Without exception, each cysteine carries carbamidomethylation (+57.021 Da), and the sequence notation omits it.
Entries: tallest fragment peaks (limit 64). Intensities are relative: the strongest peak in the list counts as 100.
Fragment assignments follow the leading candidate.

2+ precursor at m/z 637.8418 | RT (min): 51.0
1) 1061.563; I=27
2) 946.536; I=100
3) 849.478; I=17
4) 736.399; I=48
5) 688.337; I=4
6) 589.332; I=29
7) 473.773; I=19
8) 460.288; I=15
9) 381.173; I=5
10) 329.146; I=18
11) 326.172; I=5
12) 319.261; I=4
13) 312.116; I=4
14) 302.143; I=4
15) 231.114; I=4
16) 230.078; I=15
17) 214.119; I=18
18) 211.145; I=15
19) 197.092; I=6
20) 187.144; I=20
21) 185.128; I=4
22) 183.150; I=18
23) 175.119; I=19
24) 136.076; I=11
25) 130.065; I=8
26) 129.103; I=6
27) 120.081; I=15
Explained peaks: 175.12 y1, 460.29 y4, 589.33 y5, 736.40 y6, 849.48 y7, 946.54 y8, 473.77 y8++, 1061.56 y9, 214.12 b2, 329.15 b3, 197.09 b2-NH3, 312.12 b3-NH3, 183.15 internal-PL-CO, 185.13 internal-AL, 211.15 internal-PL, 230.08 internal-ND, 326.17 internal-DPL, 120.08 imm(F)
Suggested sequence: VNDPLFETALR
Confidence: almost certain
Also possible: n/a
Calculated monoisotopic mass: 1273.6667 Da | Precursor mass error: +1.9 ppm | Explained intensity: 86% | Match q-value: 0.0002 | Neutral mass: 1273.669 Da | Order taken from the database: V1-N2, T8-L10

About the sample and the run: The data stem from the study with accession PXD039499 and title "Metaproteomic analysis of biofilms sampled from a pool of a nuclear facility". Bead-beating extraction, short SDS-PAGE band, reduction and alkylation, trypsin digestion; nanoLC on C18, 60 min gradient, Q Exactive HF data-dependent top20. Recorded for this sample: organism: biofilm bacterial community (Sphingomonas, Caulobacter, Acidovorax); material: biofilm scraped from pool wall; setting: storage pool for radioactive materials in a nuclear facility. Enzymatic digestion was performed using trypsin. Instrument of acquisition: Q Exactive HF.